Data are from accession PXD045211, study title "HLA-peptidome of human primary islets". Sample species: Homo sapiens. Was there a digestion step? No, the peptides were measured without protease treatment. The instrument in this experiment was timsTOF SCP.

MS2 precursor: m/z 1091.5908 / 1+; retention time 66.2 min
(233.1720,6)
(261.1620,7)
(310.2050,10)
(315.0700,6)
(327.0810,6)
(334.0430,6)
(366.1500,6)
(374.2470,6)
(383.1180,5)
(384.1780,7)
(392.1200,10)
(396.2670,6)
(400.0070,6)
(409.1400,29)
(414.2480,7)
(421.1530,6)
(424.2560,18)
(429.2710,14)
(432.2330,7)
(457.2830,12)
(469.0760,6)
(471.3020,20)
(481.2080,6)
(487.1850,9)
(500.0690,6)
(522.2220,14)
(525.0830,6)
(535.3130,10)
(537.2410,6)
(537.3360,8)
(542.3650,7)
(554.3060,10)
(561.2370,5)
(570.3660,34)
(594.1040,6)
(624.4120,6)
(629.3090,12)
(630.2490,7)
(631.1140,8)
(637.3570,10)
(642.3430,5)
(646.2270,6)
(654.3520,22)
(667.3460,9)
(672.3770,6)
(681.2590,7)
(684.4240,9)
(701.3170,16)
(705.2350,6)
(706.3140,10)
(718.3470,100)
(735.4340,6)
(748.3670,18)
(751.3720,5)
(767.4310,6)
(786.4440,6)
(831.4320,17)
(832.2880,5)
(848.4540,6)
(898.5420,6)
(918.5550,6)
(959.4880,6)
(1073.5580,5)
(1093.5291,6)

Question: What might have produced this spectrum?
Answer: FLLPVINEM(ox)
Confidence: very strong, 99%
Runners-up: none

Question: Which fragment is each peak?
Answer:
409.1400 y3
522.2220 y4
718.3470 y6
831.4320 y7
261.1620 b2
374.2470 b3
471.3020 b4
570.3660 b5
654.3520 y6-CH4SO
701.3170 y6-NH3
767.4310 y7-CH4SO
233.1720 a2
542.3650 a5
1073.5580 precursor-H2O
424.2560 PVIN internal

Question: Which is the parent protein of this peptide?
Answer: MORF4 family-associated protein 1-like 1 (MRFAP1L1, Q96HT8), residues 27 to 35 (other genes whose proteins hold it: 1).

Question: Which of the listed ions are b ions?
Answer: b2, b3, b4 and b5.

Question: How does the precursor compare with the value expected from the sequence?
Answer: The calculated m/z comes out at 1091.5805, for an error of +9.4 ppm.